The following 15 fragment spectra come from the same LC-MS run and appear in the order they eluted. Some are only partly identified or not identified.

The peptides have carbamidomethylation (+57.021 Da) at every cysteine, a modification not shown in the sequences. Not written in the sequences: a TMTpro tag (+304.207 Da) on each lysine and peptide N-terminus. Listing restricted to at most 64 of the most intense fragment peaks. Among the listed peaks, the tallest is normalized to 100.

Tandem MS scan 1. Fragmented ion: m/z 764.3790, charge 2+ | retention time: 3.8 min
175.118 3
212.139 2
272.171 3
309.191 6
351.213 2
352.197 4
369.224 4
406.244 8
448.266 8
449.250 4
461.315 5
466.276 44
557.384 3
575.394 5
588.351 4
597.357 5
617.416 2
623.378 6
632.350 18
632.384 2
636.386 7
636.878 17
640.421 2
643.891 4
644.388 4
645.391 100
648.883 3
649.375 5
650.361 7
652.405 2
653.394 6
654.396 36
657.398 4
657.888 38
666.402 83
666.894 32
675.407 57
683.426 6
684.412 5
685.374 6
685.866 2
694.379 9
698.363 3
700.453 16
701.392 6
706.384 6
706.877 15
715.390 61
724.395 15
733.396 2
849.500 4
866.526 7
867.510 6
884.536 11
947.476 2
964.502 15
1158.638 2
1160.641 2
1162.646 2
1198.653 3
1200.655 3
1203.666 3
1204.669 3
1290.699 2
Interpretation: RRT[Phospho]PS[Phospho]PPPR (confidence 99%)
Ions assigned: y1 at 175.118, y2 at 272.171, y3-H2O at 351.213, y3-NH3 at 352.197, y3 at 369.224, y4-H2O at 448.266, y4-NH3 at 449.250, b1 at 461.315, y4 at 466.276, b2 at 617.416, y6-H3PO4 at 632.350, b3-H3PO4 at 700.453, precursor-H3PO4(2+) at 715.390, b5-H3PO4 at 964.502

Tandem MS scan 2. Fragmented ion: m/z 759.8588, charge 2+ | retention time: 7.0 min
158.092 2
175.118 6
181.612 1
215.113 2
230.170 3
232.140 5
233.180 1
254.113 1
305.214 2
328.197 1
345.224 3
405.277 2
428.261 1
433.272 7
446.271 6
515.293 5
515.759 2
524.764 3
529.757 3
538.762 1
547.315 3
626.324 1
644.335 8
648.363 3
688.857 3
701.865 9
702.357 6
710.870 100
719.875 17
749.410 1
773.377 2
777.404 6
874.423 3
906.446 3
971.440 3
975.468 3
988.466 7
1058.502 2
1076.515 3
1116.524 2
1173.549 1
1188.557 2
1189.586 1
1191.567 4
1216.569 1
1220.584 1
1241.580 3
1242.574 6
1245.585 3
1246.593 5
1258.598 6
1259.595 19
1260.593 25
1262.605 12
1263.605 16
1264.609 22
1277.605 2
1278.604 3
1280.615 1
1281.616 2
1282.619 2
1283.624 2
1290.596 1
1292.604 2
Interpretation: QNTEES[Phospho]TIGR (confidence 95%)
Ions assigned: y1-NH3 at 158.092, y1 at 175.118, y2-NH3 at 215.113, y2 at 232.140, tag ion at 305.214, y3-NH3 at 328.197, y3 at 345.224, a1 at 405.277, y4-H2O at 428.261, b1 at 433.272, y4 at 446.271, y5-H3PO4 at 515.293, b2 at 547.315, y6-H3PO4 at 644.335, b3 at 648.363, precursor-H3PO4(2+) at 710.870, a4 at 749.410, y7-H3PO4 at 773.377, b4 at 777.404, y8-H3PO4 at 874.423, b5 at 906.446, b6-H3PO4 at 975.468, y9-H3PO4 at 988.466, b7-H3PO4 at 1076.515

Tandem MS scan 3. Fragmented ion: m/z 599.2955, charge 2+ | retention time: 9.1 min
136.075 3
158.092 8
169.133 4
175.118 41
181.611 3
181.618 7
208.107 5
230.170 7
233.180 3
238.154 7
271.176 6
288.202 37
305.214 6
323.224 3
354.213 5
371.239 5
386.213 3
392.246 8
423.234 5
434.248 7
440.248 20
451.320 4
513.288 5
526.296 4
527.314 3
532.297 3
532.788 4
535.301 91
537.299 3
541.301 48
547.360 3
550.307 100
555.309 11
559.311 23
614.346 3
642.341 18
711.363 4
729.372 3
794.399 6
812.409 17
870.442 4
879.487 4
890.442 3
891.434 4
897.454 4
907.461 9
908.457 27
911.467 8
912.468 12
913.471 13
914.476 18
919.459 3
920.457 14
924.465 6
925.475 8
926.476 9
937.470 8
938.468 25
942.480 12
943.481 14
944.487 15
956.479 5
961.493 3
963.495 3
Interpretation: SYSST[Phospho]LR (confidence 95%)
Ions assigned: Y immonium at 136.075, y1-NH3 at 158.092, y1 at 175.118, y2-NH3 at 271.176, y2 at 288.202, tag ion at 305.214, y3-H3PO4 at 371.239, b1 at 392.246, a2 at 527.314, b2-H2O at 537.299, precursor-H3PO4(2+) at 550.307, b2 at 555.309, a3 at 614.346, b3 at 642.341, b4-H2O at 711.363, b4 at 729.372, b5-H3PO4 at 812.409

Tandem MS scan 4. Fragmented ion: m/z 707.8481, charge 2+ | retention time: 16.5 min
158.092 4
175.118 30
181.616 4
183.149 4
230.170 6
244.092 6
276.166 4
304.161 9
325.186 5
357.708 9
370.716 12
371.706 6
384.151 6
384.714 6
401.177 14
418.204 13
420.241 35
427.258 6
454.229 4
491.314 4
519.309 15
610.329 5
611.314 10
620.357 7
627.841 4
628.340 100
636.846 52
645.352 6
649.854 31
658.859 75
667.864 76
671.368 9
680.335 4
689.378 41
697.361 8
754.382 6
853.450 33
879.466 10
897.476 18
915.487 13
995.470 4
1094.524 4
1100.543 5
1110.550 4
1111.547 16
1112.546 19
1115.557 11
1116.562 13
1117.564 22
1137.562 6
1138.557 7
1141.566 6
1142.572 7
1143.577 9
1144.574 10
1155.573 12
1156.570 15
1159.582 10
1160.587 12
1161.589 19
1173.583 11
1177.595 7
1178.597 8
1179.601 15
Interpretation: DVTS[Phospho]PINER (confidence 99%)
Ions assigned: y1-NH3 at 158.092, y1 at 175.118, internal NE at 244.092, y2 at 304.161, internal PIN at 325.186, y3-NH3 at 401.177, y3 at 418.204, b1 at 420.241, internal PINE at 454.229, a2 at 491.314, b2 at 519.309, y5-H2O at 610.329, y5-NH3 at 611.314, b3 at 620.357, y5 at 628.340, precursor-H3PO4(2+) at 658.859, b4-H3PO4 at 689.378, y6-H3PO4 at 697.361, y8-H3PO4 at 897.476

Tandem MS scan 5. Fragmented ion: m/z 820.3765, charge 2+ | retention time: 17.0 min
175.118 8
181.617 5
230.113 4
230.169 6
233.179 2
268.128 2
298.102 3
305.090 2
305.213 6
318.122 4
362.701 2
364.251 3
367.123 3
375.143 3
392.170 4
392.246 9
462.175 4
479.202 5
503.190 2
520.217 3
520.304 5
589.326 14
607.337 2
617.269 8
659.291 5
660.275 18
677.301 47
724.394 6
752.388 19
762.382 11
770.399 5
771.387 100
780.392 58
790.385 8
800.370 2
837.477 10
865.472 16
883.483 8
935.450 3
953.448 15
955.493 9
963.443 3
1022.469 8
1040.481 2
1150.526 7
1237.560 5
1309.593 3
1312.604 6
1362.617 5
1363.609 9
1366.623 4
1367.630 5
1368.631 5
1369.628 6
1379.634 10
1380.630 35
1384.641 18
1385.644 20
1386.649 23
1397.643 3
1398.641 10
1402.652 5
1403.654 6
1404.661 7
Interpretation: SQS[Phospho]YIPTSGCR (confidence 99%)
Ions assigned: y1 at 175.118, internal SGC at 305.090, tag ion at 305.213, y2-NH3 at 318.122, a1 at 364.251, y3-NH3 at 375.143, y3 at 392.170, b1 at 392.246, y4-NH3 at 462.175, y4 at 479.202, internal PTSGC at 503.190, b2 at 520.304, b3-H3PO4 at 589.326, y6-H2O at 659.291, y6-NH3 at 660.275, y6 at 677.301, b4-H3PO4 at 752.388, precursor-H3PO4(2+) at 771.387, y7 at 790.385, b5-H3PO4 at 865.472, a5 at 935.450, y8 at 953.448, b5 at 963.443, y9-H3PO4 at 1022.469, y10-H3PO4 at 1150.526

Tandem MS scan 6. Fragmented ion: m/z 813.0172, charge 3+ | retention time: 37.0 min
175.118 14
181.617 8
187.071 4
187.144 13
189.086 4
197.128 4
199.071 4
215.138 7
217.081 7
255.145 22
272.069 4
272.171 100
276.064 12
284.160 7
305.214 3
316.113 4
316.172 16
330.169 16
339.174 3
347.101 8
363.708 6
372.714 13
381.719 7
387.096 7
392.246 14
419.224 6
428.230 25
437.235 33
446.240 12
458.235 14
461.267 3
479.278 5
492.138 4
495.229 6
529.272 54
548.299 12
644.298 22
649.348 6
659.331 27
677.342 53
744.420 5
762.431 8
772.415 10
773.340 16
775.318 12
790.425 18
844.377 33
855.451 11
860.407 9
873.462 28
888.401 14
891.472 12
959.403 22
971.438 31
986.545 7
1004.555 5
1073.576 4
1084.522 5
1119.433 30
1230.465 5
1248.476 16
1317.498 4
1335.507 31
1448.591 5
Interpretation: SSS[Phospho]EITLSECDAEDAGEPR (confidence 95%)
Ions assigned: y1 at 175.118, internal DA at 187.071, internal IT-CO at 187.144, internal SE-CO at 189.086, internal IT-H2O at 197.128, internal SE-H2O at 199.071, internal IT at 215.138, internal SE at 217.081, y2-NH3 at 255.145, y2 at 272.171, internal CD at 276.064, tag ion at 305.214, internal DAE at 316.113, internal CDA at 347.101, b1 at 392.246, y4 at 458.235, b2-H2O at 461.267, b2 at 479.278, internal SECD at 492.138, y5 at 529.272, b3-H3PO4 at 548.299, y6 at 644.298, b4-H3PO4 at 677.342, y7 at 773.340, b4 at 775.318, b5-H3PO4 at 790.425, y8 at 844.377, a5 at 860.407, b5 at 888.401, b6-H3PO4 at 891.472, y9 at 959.403, b6-H2O at 971.438, b7-H3PO4 at 1004.555, b7-H2O at 1084.522, y10 at 1119.433, y11-H2O at 1230.465, y11 at 1248.476, y12-H2O at 1317.498, y12 at 1335.507, y13 at 1448.591

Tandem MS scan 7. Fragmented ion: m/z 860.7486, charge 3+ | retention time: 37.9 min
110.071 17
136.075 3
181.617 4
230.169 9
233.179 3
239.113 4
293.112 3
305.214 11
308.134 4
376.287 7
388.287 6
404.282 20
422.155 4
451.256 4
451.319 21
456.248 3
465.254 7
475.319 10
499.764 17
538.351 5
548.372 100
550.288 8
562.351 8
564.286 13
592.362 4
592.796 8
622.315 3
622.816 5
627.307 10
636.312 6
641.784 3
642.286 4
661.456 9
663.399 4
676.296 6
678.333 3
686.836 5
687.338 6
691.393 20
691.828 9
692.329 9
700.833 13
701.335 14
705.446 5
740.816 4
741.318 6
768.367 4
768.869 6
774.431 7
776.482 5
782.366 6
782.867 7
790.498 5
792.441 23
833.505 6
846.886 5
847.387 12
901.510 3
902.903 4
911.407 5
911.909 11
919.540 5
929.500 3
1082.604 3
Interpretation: VASETHS[Phospho]EGSEYEELPK (confidence 99%)
Ions assigned: H immonium at 110.071, Y immonium at 136.075, internal TH at 239.113, internal EY at 293.112, tag ion at 305.214, a1 at 376.287, b1 at 404.282, internal EYE at 422.155, y1 at 451.319, b6-H2O(2+) at 456.248, b6(2+) at 465.254, b2 at 475.319, b7-H3PO4(2+) at 499.764, y2 at 548.372, b3 at 562.351, b8-H3PO4(2+) at 564.286, b9-H3PO4(2+) at 592.796, b10-H3PO4(2+) at 636.312, b9(2+) at 641.784, b9(2+) 13C at 642.286, y3 at 661.456, a4 at 663.399, b10-H2O(2+) at 676.296, b4 at 691.393, b11-H3PO4(2+) at 700.833, b11-H3PO4(2+) 13C at 701.335, b11-H2O(2+) at 740.816, b11-H2O(2+) 13C at 741.318, b5-H2O at 774.431, b12-H3PO4(2+) at 782.366, b12-H3PO4(2+) 13C at 782.867, y4 at 790.498, b5 at 792.441, b13-H3PO4(2+) at 846.886, a6 at 901.510, b14-H3PO4(2+) at 911.407, b14-H3PO4(2+) 13C at 911.909, y5 at 919.540, b6 at 929.500, y6 at 1082.604

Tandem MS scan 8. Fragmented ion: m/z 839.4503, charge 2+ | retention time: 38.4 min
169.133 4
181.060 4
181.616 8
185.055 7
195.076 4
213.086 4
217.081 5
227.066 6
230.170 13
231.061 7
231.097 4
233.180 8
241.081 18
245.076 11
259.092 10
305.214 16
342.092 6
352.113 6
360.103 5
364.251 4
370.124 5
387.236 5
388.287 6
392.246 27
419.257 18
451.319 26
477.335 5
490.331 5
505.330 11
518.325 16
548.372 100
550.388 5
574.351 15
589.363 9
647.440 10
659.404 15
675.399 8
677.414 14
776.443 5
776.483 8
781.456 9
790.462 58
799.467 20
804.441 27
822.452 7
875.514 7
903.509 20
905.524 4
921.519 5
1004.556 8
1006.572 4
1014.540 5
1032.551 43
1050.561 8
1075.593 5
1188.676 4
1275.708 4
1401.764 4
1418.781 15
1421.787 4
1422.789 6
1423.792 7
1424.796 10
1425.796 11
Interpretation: SLS[Phospho]TEVEPK (confidence 98%)
Ions assigned: internal TE-H2O at 213.086, internal TE at 231.097, tag ion at 305.214, a1 at 364.251, b1 at 392.246, y1 at 451.319, a2 at 477.335, b2 at 505.330, y2 at 548.372, b3-H3PO4 at 574.351, y3-H2O at 659.404, b4-H3PO4 at 675.399, y3 at 677.414, y4 at 776.483, precursor-H3PO4(2+) at 790.462, b5-H3PO4 at 804.441, b6-H3PO4 at 903.509, y5 at 905.524, y6 at 1006.572, b7-H3PO4 at 1032.551, y7-H3PO4 at 1075.593, y8-H3PO4 at 1188.676

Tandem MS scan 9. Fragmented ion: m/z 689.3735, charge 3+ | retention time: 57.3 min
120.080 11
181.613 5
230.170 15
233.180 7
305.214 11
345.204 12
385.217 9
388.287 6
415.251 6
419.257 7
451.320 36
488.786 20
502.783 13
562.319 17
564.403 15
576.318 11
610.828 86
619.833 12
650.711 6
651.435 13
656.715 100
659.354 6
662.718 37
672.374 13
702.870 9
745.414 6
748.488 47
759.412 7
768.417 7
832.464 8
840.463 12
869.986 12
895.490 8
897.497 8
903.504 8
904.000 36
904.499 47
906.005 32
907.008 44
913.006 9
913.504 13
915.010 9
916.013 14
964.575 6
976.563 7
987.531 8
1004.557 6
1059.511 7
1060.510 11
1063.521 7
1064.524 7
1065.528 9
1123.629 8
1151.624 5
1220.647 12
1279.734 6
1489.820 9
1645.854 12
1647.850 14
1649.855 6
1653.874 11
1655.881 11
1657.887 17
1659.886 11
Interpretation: NNRPAFFS[Phospho]PSLK (confidence 99%)
Ions assigned: F immonium at 120.080, tag ion at 305.214, b3(2+) at 345.204, b4-NH3(2+) at 385.217, b1 at 419.257, y1 at 451.320, b6(2+) at 502.783, y2 at 564.403, b7(2+) at 576.318, b8-H3PO4(2+) at 610.828, y3 at 651.435, precursor-H3PO4(3+) at 656.715, b9-H3PO4(2+) at 659.354, b3-NH3 at 672.374, b10-H3PO4(2+) at 702.870, y4 at 748.488, b11-H3PO4(2+) at 759.412, b5-NH3 at 840.463, y6-H3PO4 at 964.575, a6 at 976.563, b6-NH3 at 987.531, b6 at 1004.557, a7 at 1123.629, b7 at 1151.624, b8-H3PO4 at 1220.647, y9-H3PO4 at 1279.734, y11 at 1647.850

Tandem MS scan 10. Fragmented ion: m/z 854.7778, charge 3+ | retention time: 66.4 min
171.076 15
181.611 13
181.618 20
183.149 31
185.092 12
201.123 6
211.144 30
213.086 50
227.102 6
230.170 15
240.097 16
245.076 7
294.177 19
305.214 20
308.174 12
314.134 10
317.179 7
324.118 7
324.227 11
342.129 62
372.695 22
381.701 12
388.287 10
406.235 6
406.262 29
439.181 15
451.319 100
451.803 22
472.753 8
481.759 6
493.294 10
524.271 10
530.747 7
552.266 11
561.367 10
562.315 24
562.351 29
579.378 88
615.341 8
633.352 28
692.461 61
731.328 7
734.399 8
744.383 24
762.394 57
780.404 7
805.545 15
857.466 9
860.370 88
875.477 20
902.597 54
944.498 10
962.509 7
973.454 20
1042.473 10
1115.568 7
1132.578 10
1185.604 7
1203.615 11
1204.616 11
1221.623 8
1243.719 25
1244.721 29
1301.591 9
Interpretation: TSS[Phospho]AELSTSAPDEPLLQK (confidence 90%); alternatively TS[Phospho]SAELSTSAPDEPLLQK (confidence 5%)
Ions assigned for the leading candidate: internal PL-CO at 183.149, internal PD-CO at 185.092, internal LS at 201.123, internal PL at 211.144, internal PD at 213.086, internal EP at 227.102, internal DE at 245.076, tag ion at 305.214, internal PDE-H2O at 324.118, internal PLL at 324.227, internal PDE at 342.129, b1 at 406.262, internal PDEP at 439.181, y1 at 451.319, y5(2+) at 451.803, b2 at 493.294, internal PDEPL at 552.266, y2-H2O at 561.367, b3-H3PO4 at 562.315, y2-NH3 at 562.351, y2 at 579.378, b4-H3PO4 at 633.352, y3 at 692.461, b4 at 731.328, b5-H3PO4 at 762.394, y4 at 805.545, b5 at 860.370, b6-H3PO4 at 875.477, y5 at 902.597, b7-H3PO4 at 962.509, b6 at 973.454, b7-H2O at 1042.473, b10-H3PO4 at 1221.623, y8 at 1243.719, y8 13C at 1244.721, b10-H2O at 1301.591

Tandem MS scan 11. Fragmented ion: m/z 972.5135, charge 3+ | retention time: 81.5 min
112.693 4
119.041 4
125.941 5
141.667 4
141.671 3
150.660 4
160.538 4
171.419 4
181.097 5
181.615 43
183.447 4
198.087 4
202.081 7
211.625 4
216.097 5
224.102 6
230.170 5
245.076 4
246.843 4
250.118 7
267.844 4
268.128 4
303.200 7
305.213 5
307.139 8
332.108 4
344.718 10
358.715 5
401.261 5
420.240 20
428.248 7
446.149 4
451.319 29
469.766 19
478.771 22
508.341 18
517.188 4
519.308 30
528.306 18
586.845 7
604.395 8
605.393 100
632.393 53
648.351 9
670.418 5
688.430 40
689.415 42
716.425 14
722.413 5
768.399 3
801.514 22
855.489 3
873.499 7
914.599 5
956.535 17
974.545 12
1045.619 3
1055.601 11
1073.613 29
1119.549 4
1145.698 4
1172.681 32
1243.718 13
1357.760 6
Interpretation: DVLGPSTVVANSDESQLLT[Phospho]PGK (confidence 99%)
Ions assigned: internal SQ-H2O at 198.087, internal NS at 202.081, internal SQ at 216.097, internal DE at 245.076, y3(2+) at 303.200, tag ion at 305.213, internal SDE at 332.108, y4-H3PO4(2+) at 344.718, y5-H3PO4(2+) at 401.261, b1 at 420.240, internal NSDE at 446.149, y1 at 451.319, y2 at 508.341, b2 at 519.308, a3 at 604.395, y3 at 605.393, b3 at 632.393, y4-H3PO4 at 688.430, b4 at 689.415, y4-H2O at 768.399, y5-H3PO4 at 801.514, b6-H2O at 855.489, b6 at 873.499, y6-H3PO4 at 914.599, b7-H2O at 956.535, b7 at 974.545, a8 at 1045.619, b8-H2O at 1055.601, b8 at 1073.613, b9 at 1172.681, b10 at 1243.718, b11 at 1357.760

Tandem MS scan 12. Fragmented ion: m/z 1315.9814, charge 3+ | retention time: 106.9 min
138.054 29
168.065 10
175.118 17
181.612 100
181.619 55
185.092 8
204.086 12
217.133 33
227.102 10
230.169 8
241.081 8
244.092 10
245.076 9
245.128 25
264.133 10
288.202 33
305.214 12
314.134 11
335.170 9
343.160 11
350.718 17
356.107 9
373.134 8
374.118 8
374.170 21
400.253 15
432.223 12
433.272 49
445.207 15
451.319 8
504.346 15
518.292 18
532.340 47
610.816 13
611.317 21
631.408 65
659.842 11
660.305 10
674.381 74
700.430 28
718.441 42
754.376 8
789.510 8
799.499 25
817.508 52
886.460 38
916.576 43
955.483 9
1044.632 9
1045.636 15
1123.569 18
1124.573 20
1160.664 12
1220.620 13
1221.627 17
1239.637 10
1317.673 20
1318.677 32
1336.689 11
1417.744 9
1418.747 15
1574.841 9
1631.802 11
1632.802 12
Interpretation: QVVSVVQDEEVGLPFEASPESPPPAS[Phospho]PDGVTEIR (confidence 99%)
Ions assigned: y1 at 175.118, internal SP at 185.092, internal PF-CO at 217.133, internal PE at 227.102, internal QD at 244.092, internal DE at 245.076, internal PF at 245.128, y2 at 288.202, tag ion at 305.214, internal SPE at 314.134, internal VQD at 343.160, internal DEE-H2O at 356.107, internal QDE at 373.134, internal DEE at 374.118, internal PFE at 374.170, b1 at 433.272, internal PFEA at 445.207, a2 at 504.346, y4 at 518.292, b2 at 532.340, y12-H3PO4(2+) at 610.816, b3 at 631.408, y6 at 674.381, b4-H2O at 700.430, b4 at 718.441, a5 at 789.510, b5-H2O at 799.499, b5 at 817.508, y8 at 886.460, b6 at 916.576, y9-H3PO4 at 955.483, b7 at 1044.632, y11-H3PO4 at 1123.569, y11-H3PO4 13C at 1124.573, y12-H3PO4 at 1220.620, y12-H3PO4 13C at 1221.627, y13-H3PO4 at 1317.673, y13-H3PO4 13C at 1318.677, b10 at 1417.744, b10 13C at 1418.747

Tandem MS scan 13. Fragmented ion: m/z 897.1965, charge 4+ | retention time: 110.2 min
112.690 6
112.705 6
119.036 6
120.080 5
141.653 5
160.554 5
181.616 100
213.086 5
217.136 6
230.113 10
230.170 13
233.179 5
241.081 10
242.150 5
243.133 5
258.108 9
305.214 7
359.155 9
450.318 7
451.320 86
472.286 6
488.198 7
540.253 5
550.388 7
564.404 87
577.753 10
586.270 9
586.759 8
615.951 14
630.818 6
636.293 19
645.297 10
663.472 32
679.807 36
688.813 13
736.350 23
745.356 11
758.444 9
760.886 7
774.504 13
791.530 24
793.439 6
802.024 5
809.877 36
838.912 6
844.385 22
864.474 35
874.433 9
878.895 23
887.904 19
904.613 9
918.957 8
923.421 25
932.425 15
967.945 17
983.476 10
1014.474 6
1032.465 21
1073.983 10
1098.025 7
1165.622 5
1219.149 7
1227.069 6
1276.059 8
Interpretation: RDSICSS[Phospho]VSLESSAAETQEEMLQVLK (confidence 40%); alternatively RDSICS[Phospho]SVSLESSAAETQEEMLQVLK (confidence 40%); alternatively RDS[Phospho]ICSSVSLESSAAETQEEMLQVLK (confidence 15%); alternatively RDSICSSVS[Phospho]LESSAAETQEEMLQVLK (confidence 5%)
Ions assigned for the leading candidate: internal TQ at 230.113, internal LQ at 242.150, internal LE at 243.133, internal QE at 258.108, tag ion at 305.214, internal ETQ at 359.155, y1 at 451.320, internal ETQE at 488.198, y2 at 564.404, b7-H2O(2+) at 586.759, b8-H2O(2+) at 636.293, b8(2+) at 645.297, y3 at 663.472, b9-H2O(2+) at 679.807, b9(2+) at 688.813, b10-H2O(2+) at 736.350, b10(2+) at 745.356, b4-H2O at 758.444, b11-H3PO4(2+) at 760.886, y4-NH3 at 774.504, y4 at 791.530, b11(2+) at 809.877, b12-H2O(2+) at 844.385, b13-H2O(2+) at 887.904, y5 at 904.613, b15-H3PO4(2+) at 918.957, b14-H2O(2+) at 923.421, b14(2+) at 932.425, b15(2+) at 967.945, b16-H3PO4(2+) at 983.476, b16(2+) at 1032.465, b17-H2O(2+) at 1073.983, b18-H3PO4(2+) at 1098.025, b20-H3PO4(2+) at 1227.069, b20(2+) at 1276.059

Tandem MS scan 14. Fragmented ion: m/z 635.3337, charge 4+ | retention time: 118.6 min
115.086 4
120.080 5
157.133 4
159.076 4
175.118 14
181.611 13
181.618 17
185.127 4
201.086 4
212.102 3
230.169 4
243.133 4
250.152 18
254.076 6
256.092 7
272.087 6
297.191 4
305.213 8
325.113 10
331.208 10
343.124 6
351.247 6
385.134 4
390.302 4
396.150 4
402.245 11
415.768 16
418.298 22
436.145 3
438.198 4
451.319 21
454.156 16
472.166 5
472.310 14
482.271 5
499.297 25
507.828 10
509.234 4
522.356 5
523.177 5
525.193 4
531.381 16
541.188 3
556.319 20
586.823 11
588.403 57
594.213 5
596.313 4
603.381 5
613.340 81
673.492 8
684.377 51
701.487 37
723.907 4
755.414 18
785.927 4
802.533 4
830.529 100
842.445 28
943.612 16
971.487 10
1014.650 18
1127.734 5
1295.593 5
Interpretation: LLGLELALSS[Phospho]DAESAAGGPAGVR (confidence 55%); alternatively LLGLELALS[Phospho]SDAESAAGGPAGVR (confidence 45%)
Ions assigned for the leading candidate: internal LA-CO at 157.133, internal SA at 159.076, y1 at 175.118, internal LA at 185.127, internal AE at 201.086, internal GGP at 212.102, internal LE at 243.133, y5(2+) at 250.152, tag ion at 305.213, y3 at 331.208, a1 at 390.302, y4 at 402.245, b1 at 418.298, y5-NH3 at 482.271, y5 at 499.297, b2 at 531.381, y6 at 556.319, b3 at 588.403, y7-NH3 at 596.313, y7 at 613.340, a4 at 673.492, y8 at 684.377, b4 at 701.487, y9 at 755.414, a5 at 802.533, b5 at 830.529, y10 at 842.445, b6 at 943.612, y11 at 971.487, b7 at 1014.650, b8 at 1127.734

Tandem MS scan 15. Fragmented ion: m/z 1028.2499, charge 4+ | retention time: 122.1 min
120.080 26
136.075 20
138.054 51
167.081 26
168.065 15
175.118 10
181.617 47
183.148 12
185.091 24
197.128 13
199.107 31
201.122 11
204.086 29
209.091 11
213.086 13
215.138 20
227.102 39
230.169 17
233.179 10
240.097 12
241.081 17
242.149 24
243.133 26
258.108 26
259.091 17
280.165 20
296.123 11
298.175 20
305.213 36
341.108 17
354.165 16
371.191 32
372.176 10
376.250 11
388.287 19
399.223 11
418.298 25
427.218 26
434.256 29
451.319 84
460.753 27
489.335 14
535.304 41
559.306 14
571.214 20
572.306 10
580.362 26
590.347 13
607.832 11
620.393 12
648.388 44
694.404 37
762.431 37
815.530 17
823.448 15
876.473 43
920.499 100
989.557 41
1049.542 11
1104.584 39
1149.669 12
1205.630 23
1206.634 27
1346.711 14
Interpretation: ETINNLDTSS[Phospho]SDFTILQEIEEPSLEPENEK (confidence 30%); alternatively ETINNLDTS[Phospho]SSDFTILQEIEEPSLEPENEK (confidence 25%); alternatively ETINNLDTSSS[Phospho]DFTILQEIEEPSLEPENEK (confidence 25%); alternatively ETINNLDTSSSDFT[Phospho]ILQEIEEPSLEPENEK (confidence 10%)
Ions assigned for the leading candidate: F immonium at 120.080, internal PS-H2O at 167.081, internal PS at 185.091, internal TI-H2O at 197.128, internal EP-CO at 199.107, internal SL at 201.122, internal EP-H2O at 209.091, internal TI at 215.138, internal EP at 227.102, internal QE-H2O at 240.097, internal EE-H2O at 241.081, internal LQ at 242.149, internal EI at 243.133, internal QE at 258.108, internal EE at 259.091, internal PSL-H2O at 280.165, internal PSL at 298.175, tag ion at 305.213, internal EIE-H2O at 354.165, internal LQE at 371.191, internal EIE at 372.176, internal EPSL at 427.218, b1 at 434.256, y1 at 451.319, y5(2+) at 460.753, b2 at 535.304, y2 at 580.362, a3 at 620.393, b3 at 648.388, y3 at 694.404, b4 at 762.431, y4 at 823.448, b5 at 876.473, y5 at 920.499, b6 at 989.557, y6 at 1049.542, b7 at 1104.584, b8 at 1205.630, b8 13C at 1206.634, y9 at 1346.711

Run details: The specimen is from Homo sapiens. Sample conditions: strain: RPE1; material: cells; tmt mix: wild type and Cdh1 mutant, barasertib and untreated. Digestion protease: trypsin. Fragmentation: HCD; instrument: Orbitrap Eclipse.